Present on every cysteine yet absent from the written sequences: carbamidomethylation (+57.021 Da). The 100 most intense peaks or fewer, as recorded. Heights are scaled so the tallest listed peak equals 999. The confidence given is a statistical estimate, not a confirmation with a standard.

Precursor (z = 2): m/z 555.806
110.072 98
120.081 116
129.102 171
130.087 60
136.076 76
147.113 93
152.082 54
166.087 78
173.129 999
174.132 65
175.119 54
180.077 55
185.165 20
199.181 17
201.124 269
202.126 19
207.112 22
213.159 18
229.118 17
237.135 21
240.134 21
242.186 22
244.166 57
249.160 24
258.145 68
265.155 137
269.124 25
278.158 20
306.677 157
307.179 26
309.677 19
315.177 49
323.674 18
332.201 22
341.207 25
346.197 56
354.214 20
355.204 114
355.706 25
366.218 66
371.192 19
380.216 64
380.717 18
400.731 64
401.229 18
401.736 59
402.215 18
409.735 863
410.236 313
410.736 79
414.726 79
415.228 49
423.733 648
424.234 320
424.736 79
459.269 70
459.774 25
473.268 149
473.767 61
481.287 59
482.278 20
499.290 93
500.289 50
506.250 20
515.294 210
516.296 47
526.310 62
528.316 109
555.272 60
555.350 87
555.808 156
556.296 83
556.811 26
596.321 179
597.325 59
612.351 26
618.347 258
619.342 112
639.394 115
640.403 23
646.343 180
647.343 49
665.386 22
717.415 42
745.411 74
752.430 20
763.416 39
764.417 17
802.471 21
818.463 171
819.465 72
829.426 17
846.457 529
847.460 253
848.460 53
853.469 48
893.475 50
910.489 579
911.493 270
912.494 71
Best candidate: SLGTRPPHVF
Certainty: 99%
Elemental formula: C51H79N15O13
Intensity explained: 60%
Protein: Unconventional myosin-VI (MYO6, Q9UM54)
Residues: 119-128
Organism: Homo sapiens
Observed mass: 1109.597 Da
Residues the ladder does not order: S1-L2, T4-R5
Peak labels:
110.072 → immonium H
120.081 → immonium F
166.087 → y(1)
173.129 → a(2)
174.132 → a(2) M+1
201.124 → b(2)
202.126 → b(2) M+1
237.135 → HV internal
240.134 → b(3)-H2O
258.145 → b(3)
265.155 → y(2)
306.677 → b(6)++
307.179 → b(6)++ M+1
315.177 → GTR internal
346.197 → b(7)-H2O++
355.204 → b(7)++
355.706 → b(7)++ M+1
402.215 → y(3)
414.726 → b(8)-H2O++
415.228 → b(8)-H2O++ M+1
423.733 → b(8)++
424.234 → b(8)++ M+1
424.736 → b(8)++ M+2
473.268 → b(9)++
473.767 → b(9)++ M+1
515.294 → b(5)
516.296 → b(5) M+1
555.808 → prec++
596.321 → y(5)
597.325 → y(5) M+1
612.351 → b(6)
818.463 → a(8)
819.465 → a(8) M+1
829.426 → b(8)-NH3
846.457 → b(8)
847.460 → b(8) M+1
848.460 → b(8) M+2
853.469 → y(7)
910.489 → y(8)
911.493 → y(8) M+1
912.494 → y(8) M+2

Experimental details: The sample originates from Homo sapiens. Which fragmentation method? HCD.